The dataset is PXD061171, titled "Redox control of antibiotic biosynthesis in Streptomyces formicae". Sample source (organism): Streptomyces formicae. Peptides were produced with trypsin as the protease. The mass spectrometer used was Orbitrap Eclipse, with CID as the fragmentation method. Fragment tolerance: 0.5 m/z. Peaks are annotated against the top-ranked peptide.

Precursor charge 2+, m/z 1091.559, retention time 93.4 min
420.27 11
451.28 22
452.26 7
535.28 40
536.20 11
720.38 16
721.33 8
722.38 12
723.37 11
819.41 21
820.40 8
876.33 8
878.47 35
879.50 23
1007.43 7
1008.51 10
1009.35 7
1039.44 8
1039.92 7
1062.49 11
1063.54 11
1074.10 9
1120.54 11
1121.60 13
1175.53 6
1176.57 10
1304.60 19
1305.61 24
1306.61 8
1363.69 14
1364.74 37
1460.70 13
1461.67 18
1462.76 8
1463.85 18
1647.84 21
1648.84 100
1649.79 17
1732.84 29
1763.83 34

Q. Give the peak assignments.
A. y3 +LYR = 451.28, y6 +GVD = 722.38, y8 +GV = 878.47, y9 +E = 1007.43, y10 +L = 1120.54, y12 +GW = 1363.69, y13 +V = 1462.76, y15 +GQ = 1647.84, b1 +(+304.21)-D = 420.27, b2 +D = 535.28, b4 +GQ = 720.38, b5 +V = 819.41, b6 +G = 876.33, b7 +W = 1062.49, b8 +L = 1175.53, b9 +E = 1304.60, b11 +GV = 1460.70, y3 isotope = 452.26, b2 isotope = 536.20, b4 isotope = 721.33, b5 isotope = 820.40, y8 isotope = 879.50

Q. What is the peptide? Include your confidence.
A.
  (+304.21)-DDGQVGWLEGVGVDLYR [0.99]